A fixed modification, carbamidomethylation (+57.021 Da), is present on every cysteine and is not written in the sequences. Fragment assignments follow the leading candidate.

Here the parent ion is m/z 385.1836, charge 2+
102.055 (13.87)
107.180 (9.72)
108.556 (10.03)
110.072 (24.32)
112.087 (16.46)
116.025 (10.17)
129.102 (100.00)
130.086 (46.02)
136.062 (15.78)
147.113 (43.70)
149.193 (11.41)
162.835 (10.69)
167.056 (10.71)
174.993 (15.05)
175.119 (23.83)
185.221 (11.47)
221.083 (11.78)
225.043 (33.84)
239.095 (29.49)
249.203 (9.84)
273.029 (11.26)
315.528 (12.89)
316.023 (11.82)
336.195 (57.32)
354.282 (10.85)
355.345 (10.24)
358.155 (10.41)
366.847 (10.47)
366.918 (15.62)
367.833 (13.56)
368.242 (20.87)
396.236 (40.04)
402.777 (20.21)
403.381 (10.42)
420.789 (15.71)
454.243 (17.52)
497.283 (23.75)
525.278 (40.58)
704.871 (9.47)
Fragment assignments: no ion series assigned
Possible identities: not identified
Observed mass: 768.353 Da

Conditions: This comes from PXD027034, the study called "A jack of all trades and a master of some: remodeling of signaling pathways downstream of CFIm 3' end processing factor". The specimen is from Homo sapiens. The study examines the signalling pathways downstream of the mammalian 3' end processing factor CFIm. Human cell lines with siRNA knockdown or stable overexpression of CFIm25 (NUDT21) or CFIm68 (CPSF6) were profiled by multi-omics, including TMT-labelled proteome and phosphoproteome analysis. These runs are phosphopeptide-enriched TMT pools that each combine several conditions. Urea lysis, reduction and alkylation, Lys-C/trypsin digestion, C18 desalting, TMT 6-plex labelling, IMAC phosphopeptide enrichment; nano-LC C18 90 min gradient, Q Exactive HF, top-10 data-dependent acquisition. Experimental condition: material: cultured cells (cell line). Instrument | Q Exactive HF.